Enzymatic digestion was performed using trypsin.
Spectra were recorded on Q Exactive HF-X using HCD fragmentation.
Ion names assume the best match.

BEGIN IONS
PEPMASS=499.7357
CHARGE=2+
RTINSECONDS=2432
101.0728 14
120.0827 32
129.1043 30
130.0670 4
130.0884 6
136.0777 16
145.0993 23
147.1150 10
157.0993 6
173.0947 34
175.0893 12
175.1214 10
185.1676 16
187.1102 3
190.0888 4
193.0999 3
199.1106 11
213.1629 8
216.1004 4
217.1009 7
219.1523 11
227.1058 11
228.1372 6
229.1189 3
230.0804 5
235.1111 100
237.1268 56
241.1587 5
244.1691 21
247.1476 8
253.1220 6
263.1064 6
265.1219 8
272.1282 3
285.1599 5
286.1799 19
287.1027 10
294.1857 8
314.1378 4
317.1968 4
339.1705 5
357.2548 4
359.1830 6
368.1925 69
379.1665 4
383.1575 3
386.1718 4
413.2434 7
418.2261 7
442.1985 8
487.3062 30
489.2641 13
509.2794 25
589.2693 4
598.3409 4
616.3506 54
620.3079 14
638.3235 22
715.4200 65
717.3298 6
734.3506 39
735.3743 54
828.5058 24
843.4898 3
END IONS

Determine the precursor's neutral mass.
It comes to 997.457 Da, via (m/z − 1.00728) × 2.

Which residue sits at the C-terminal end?
It is arginine (R).

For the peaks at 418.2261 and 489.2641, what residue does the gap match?
Between the peaks lies a gap of 71.0380, matching alanine (A), for which the residue mass is 71.0371.

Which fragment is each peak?
175.1214 = y1 +R | 418.2261 = y3 +GW | 489.2641 = y4 +A | 620.3079 = y5 +M | 734.3506 = y6 +N | 265.1219 = b2 +TY | 379.1665 = b3 +N | 717.3298 = y6-NH3 | 237.1268 = a2 | 136.0777 = imm. Y

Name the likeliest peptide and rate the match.
- TYNMAGWR (99%)

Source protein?
Pyridoxal phosphate-dependent aminotransferase (CNY62_01705, A0A1D2LZ97, Brochothrix thermosphacta), residues 239 to 246; the same sequence is also encoded elsewhere (other genes: 1).

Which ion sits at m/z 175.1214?
You are looking at y1 at m/z 175.1214, which corresponds to the last residue (R), charge 1+.

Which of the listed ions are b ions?
b2 and b3.

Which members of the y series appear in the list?
y1, y3, y4, y5 and y6.